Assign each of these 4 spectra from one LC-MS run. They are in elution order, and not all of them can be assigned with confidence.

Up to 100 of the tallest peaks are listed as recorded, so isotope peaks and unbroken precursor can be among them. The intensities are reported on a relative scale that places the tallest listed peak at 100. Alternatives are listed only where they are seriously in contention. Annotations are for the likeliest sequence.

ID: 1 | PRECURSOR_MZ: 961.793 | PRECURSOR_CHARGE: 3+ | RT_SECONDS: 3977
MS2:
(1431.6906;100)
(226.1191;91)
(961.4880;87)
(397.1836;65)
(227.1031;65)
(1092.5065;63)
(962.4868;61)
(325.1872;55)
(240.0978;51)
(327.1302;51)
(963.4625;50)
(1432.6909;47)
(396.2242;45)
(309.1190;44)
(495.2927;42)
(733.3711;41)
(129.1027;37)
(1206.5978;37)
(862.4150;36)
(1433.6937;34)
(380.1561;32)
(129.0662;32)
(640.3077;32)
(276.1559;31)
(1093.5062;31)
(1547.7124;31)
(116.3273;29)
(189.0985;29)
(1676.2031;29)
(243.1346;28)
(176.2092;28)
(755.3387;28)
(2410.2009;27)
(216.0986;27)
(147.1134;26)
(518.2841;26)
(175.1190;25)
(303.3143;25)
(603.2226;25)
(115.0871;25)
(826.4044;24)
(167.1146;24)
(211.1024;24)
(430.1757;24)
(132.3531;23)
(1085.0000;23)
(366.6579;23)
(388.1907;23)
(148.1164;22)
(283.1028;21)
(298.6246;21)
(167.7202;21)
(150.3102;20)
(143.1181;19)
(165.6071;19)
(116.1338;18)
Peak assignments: 1431.6906 [y12] | 397.1836 [b4-H2O] | 1092.5065 [y9] | 325.1872 [internal PQV] | 240.0978 [b2-NH3] | 327.1302 [b3-NH3] | 963.4625 [y8] | 1432.6909 [y12 13C] | 396.2242 [internal APQV] | 495.2927 [internal PQVAV] | 733.3711 [y6] | 129.1027 [y1-H2O] | 862.4150 [y7] | 1433.6937 [y12 13C2] | 640.3077 [b6] | 276.1559 [y2] | 1093.5062 [y9 13C] | 147.1134 [y1] | 518.2841 [y4]
Rank 1: QQSAPQVAVN(+0.98)GQQDPELETESQLEEK [0.75] / QQSAPQVAVNGQQDPELETESQLEEK as its M+1 isotope [0.10]
Observed mass: 2882.357 Da

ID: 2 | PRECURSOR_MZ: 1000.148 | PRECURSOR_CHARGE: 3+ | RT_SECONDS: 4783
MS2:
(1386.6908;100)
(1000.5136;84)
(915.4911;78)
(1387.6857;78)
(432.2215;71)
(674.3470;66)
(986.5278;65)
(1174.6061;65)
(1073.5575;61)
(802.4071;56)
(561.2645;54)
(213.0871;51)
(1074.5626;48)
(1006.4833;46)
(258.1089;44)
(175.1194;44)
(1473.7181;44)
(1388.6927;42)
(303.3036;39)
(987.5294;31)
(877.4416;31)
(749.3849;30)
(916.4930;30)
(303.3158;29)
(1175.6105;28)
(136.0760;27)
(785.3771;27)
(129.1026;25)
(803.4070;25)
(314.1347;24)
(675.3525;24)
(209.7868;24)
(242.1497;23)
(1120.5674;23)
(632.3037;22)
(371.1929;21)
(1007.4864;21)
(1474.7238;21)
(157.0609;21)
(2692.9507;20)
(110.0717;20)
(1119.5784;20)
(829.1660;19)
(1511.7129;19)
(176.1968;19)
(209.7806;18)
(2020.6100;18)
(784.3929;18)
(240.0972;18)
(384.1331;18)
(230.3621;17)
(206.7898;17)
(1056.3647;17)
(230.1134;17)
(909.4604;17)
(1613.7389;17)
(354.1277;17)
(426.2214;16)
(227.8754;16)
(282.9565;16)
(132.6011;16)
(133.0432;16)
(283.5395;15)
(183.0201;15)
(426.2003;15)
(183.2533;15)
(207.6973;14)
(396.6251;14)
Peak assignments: 1386.6908 [y12] | 915.4911 [y7] | 1387.6857 [y12 13C] | 432.2215 [y3] | 674.3470 [y5] | 986.5278 [y8] | 1174.6061 [y10] | 1073.5575 [y9] | 802.4071 [y6] | 561.2645 [y4] | 213.0871 [internal PD] | 1074.5626 [y9 13C] | 1006.4833 [b8] | 258.1089 [internal EQ] | 175.1194 [y1] | 1473.7181 [y13] | 1388.6927 [y12 13C2] | 987.5294 [y8 13C] | 877.4416 [b7] | 749.3849 [b6] | 916.4930 [y7 13C] | 1175.6105 [y10 13C] | 136.0760 [immonium Y] | 785.3771 [y6-NH3] | 803.4070 [y6 13C] | 314.1347 [internal PDT] | 675.3525 [y5 13C] | 242.1497 [internal LQ] | 632.3037 [b5-H2O] | 371.1929 [internal QEL] | 1007.4864 [b8 13C] | 1474.7238 [y13 13C] | 1119.5784 [b9] | 784.3929 [y6-H2O] | 240.0972 [internal EQ-H2O] | 230.1134 [internal QT] | 133.0432 [immonium C(cam)]
Rank 1: KYEQTVQELSSAC(+57.02)SPDTSALQLEQER as its M+1 isotope [0.99]
Theoretical neutral mass: 2996.4033 Da | Organism: Mus musculus | Observed mass: 2997.422 Da (M+1 peak)

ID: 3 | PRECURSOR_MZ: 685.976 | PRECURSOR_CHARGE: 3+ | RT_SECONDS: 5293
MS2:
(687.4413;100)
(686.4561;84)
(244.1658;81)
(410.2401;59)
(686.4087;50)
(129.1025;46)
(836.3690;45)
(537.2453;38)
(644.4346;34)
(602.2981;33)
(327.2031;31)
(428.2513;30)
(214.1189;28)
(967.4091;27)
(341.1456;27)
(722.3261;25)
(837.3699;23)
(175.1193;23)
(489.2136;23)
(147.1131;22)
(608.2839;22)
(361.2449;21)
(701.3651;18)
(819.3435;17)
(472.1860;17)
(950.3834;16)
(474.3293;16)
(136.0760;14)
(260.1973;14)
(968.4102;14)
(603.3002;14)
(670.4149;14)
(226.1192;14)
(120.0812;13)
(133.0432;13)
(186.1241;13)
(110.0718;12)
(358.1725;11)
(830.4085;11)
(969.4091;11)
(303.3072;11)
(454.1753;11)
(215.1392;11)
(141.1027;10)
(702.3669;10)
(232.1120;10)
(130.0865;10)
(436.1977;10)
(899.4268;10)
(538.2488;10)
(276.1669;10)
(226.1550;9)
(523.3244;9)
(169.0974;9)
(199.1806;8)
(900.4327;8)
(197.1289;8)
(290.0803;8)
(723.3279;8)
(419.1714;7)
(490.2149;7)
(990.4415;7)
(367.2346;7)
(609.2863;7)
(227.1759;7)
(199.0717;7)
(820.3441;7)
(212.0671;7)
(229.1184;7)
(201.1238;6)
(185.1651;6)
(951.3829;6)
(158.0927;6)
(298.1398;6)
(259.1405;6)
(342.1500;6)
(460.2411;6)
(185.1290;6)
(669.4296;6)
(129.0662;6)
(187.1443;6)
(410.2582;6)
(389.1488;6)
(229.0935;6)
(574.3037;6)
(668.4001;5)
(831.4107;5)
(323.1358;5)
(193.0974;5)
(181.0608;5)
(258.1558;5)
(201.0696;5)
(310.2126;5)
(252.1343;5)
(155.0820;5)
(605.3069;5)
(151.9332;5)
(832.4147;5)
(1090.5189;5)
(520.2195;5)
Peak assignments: 836.3690 [y7] | 537.2453 [y4] | 602.2981 [b5] | 967.4091 [y8] | 341.1456 [b3-NH3] | 722.3261 [y6] | 837.3699 [y7 13C] | 175.1193 [y1] | 489.2136 [b4] | 608.2839 [y5] | 701.3651 [b6] | 819.3435 [y7-NH3] | 472.1860 [b4-NH3] | 950.3834 [y8-NH3] | 968.4102 [y8 13C] | 603.3002 [b5 13C] | 133.0432 [immonium C(cam)] | 358.1725 [b3] | 830.4085 [b7] | 969.4091 [y8 13C2] | 702.3669 [b6 13C] | 436.1977 [y3] | 538.2488 [y4 13C] | 276.1669 [y2] | 723.3279 [y6 13C] | 419.1714 [y3-NH3] | 490.2149 [b4 13C] | 990.4415 [b8] | 609.2863 [y5 13C] | 820.3441 [y7-NH3 13C] | 212.0671 [b2-H2O] | 951.3829 [y8-NH3 13C] | 158.0927 [y1-NH3] | 259.1405 [y2-NH3] | 342.1500 [b3-NH3 13C] | 389.1488 [internal VEC(+57.02)] | 574.3037 [a5] | 831.4107 [b7 13C] | 258.1558 [y2-H2O] | 832.4147 [b7 13C2] | 520.2195 [y4-NH3]
Rank 1: (+57.02)-DGKMIVEC(+57.02)VMNNATC(+57.02)TR [0.55] / DGK(+57.02)MIVEC(+57.02)VMNNATC(+57.02)TR [0.15]
Observed mass: 2054.906 Da

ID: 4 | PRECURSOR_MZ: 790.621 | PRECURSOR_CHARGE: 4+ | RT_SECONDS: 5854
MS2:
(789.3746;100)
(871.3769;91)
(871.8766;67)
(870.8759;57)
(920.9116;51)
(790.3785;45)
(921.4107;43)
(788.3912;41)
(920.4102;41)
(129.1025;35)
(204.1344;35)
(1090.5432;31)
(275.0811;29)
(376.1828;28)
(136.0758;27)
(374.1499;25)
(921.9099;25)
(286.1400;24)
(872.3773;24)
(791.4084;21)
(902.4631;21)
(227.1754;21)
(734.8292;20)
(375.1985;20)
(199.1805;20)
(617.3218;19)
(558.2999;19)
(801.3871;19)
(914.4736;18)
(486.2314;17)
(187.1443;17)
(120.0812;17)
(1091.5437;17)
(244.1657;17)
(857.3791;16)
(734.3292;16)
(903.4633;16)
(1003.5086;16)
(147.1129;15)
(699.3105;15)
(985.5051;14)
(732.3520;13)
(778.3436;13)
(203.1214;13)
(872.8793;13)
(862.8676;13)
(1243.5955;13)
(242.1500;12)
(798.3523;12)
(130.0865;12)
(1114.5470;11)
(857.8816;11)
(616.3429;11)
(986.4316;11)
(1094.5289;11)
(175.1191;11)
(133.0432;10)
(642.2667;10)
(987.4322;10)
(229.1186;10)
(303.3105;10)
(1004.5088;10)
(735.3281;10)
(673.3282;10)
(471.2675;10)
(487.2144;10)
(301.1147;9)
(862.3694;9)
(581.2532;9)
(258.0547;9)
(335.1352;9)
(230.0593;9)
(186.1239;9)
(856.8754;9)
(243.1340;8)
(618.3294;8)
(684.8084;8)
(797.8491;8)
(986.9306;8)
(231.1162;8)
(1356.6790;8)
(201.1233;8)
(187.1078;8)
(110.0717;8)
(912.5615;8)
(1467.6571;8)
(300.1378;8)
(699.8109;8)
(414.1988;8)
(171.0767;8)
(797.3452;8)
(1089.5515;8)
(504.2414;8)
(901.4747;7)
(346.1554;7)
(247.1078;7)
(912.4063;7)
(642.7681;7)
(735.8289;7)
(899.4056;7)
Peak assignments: 871.3769 [b16^2 13C] | 871.8766 [b16^2 13C2] | 870.8759 [b16^2] | 920.9116 [b17^2 13C] | 921.4107 [b17^2 13C2] | 920.4102 [b17^2] | 129.1025 [y1-H2O] | 204.1344 [y2] | 1090.5432 [y11] | 275.0811 [b2] | 376.1828 [y4] | 374.1499 [b3] | 921.9099 [b17^2 13C3] | 286.1400 [internal GEV] | 872.3773 [b16^2 13C3] | 902.4631 [y9] | 734.8292 [b13^2 13C] | 617.3218 [y6] | 1091.5437 [y11 13C] | 734.3292 [b13^2] | 903.4633 [y9 13C] | 1003.5086 [y10] | 147.1129 [y1] | 732.3520 [y7] | 862.8676 [b16-NH3^2 13C] | 798.3523 [b7] | 130.0865 [y1-NH3] | 986.4316 [b9] | 133.0432 [a1] | 642.2667 [b11^2] | 987.4322 [b9 13C] | 1004.5088 [y10 13C] | 735.3281 [b13^2 13C2] | 487.2144 [y5-NH3] | 301.1147 [internal QGN(+0.98)] | 862.3694 [b16-NH3^2] | 258.0547 [b2-NH3] | 186.1239 [y2-H2O] | 618.3294 [y6 13C] | 797.8491 [b15-H2O^2 13C] | 187.1078 [y2-NH3] | 110.0717 [immonium H] | 1467.6571 [b13] | 414.1988 [internal GDLQ] | 797.3452 [b15-H2O^2] | 504.2414 [y5] | 346.1554 [a3] | 642.7681 [b11^2 13C] | 735.8289 [b13^2 13C3] | 899.4056 [b8]
Rank 1: C(+57.02)NVSSLHTSHC(+57.02)LASGEVMVSTLGDLQGN(+0.98)GK [0.80]
Observed mass: 3158.455 Da

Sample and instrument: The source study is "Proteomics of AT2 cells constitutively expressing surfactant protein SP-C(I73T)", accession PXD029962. The sample under study is from Mus musculus. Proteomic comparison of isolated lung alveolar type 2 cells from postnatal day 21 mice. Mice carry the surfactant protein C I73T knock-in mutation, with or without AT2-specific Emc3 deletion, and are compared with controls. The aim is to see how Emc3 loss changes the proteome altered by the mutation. AT2 cells isolated, proteins extracted by MPLEx, reduced, alkylated, trypsin digested, C18 desalted; nanoLC (70 cm C18) on Q Exactive HF-X, data-dependent HCD, label-free. Experimental condition: strain: C57BL/6J; material: isolated lung alveolar type 2 cells; genotype: wild type (WT/CreERT). Digestion was done with trypsin. The technique used to fragment the peptides was HCD.